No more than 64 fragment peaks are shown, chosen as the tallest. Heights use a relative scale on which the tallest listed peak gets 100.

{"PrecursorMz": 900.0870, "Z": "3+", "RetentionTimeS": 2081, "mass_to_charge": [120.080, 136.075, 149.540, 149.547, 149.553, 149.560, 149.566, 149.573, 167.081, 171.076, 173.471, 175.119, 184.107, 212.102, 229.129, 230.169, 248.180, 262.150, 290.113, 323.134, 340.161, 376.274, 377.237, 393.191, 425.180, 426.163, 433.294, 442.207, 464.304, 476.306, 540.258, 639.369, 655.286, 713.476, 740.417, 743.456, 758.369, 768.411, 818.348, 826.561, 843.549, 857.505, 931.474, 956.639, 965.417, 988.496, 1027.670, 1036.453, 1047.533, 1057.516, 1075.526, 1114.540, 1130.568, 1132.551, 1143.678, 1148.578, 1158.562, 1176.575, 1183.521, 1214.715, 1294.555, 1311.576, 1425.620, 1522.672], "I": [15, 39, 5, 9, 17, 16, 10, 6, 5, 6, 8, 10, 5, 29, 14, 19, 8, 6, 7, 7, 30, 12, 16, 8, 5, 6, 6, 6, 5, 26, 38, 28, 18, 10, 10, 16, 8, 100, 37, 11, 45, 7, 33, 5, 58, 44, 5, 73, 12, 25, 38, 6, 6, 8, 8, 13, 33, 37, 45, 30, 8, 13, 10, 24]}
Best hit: [TMT6plex]-FVYEYGSTPNQFAFYDFMSR
Est. probability: 99%
Modifications: a TMT 6/10/11-plex tag on the N-terminus
Chemical formula: C125[13C]4H173N26[15N]O35S
Precursor error: -0.8 ppm
Intensity explained: 74%
Bonds covered: 19 of 19
From protein: NAD-specific glutamate dehydrogenase (CTHT_0027020, G0S6V6)
Organism: Chaetomium thermophilum
Peak annotations: 120.08 = Imm-F | 136.08 = Imm-Y | 175.12 = y1+ | 184.11 = int(PN-CO) | 212.10 = int(PN) | 230.17 = whole tag | 262.15 = y2+ | 340.16 = int(PNQ) | 377.24 = b1+ | 393.19 = y3+ | 426.16 = int(FYD) | 476.31 = b2+ | 540.26 = y4+ | 639.37 = b3+ | 655.29 = y5+ | 740.42 = a4+ | 768.41 = b4+ | 818.35 = y6+ | 931.47 = b5+ | 965.42 = y7+ | 988.50 = b6+ | 1036.45 = y8+ | 1047.53 = a7+ | 1057.52 = b7-H2O+ | 1075.53 = b7+ | 1148.58 = a8+ | 1158.56 = b8-H2O+ | 1176.58 = b8+ | 1183.52 = y9+ | 1294.56 = y10-NH3+ | 1311.58 = y10+ | 1425.62 = y11+ | 1522.67 = y12+

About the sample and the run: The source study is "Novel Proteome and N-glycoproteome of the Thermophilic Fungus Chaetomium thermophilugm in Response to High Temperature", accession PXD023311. Taxon: Thermochaetoides thermophila. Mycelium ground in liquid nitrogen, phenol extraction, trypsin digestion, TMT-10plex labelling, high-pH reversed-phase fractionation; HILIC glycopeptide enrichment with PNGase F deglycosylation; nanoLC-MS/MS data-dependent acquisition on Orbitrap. Sample conditions: strain: CGMCC 3.17990; material: mycelium; medium: CCM medium; time: 3 days growth; temperature: 30, 50 and 55 °C mixed in one TMT set; fraction: 9. Peptides were generated by digestion with trypsin. Tandem mass spectra were obtained on Q Exactive Plus by means of HCD fragmentation.